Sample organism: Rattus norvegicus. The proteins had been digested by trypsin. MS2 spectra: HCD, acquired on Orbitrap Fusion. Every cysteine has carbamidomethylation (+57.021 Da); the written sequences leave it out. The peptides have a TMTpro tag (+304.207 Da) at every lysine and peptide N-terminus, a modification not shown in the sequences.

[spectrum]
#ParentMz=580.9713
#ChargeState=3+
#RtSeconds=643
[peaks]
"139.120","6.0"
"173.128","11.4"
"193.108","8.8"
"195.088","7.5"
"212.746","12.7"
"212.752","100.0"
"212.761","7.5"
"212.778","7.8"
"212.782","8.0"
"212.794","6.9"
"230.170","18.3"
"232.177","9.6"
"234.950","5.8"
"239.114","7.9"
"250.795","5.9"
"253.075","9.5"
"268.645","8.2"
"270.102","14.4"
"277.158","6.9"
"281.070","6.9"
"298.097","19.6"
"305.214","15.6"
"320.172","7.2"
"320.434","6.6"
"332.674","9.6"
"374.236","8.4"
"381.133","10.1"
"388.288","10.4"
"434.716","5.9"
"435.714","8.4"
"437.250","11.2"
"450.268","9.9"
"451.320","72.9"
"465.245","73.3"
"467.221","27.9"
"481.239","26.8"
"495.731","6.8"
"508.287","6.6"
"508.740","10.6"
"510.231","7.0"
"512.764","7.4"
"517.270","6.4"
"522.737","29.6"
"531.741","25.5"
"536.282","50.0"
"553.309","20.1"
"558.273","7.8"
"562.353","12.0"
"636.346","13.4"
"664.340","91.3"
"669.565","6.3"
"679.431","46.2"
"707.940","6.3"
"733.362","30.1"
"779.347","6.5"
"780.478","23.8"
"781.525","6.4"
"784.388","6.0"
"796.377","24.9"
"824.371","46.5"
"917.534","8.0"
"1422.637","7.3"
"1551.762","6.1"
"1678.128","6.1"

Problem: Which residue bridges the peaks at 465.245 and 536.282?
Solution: Taking the difference yields 71.037, in agreement with alanine (A), residue mass 71.037.

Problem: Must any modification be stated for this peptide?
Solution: Modifications to report: none.

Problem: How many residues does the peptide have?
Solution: Peptide length = 9 residues.

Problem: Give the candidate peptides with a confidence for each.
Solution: CAQCHTVEK
Assignment confidence: 99%

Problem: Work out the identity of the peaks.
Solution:
y1: 451.320
y3: 679.431
y4: 780.478
y5: 917.534
b1: 465.245
b2: 536.282
b3: 664.340
b4: 824.371
b6^2: 531.741
y2-H2O: 562.353
y5-H2O^2: 450.268
b6-H2O^2: 522.737
a1: 437.250
a2: 508.287
a3: 636.346
a4: 796.377
internal HT: 239.114
internal CH-CO: 270.102
internal CH: 298.097
internal HTVE: 467.221
tag ion: 305.214

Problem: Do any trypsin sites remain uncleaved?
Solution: The peptide contains none.

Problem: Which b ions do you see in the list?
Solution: b1, b2, b3, b4 and b6.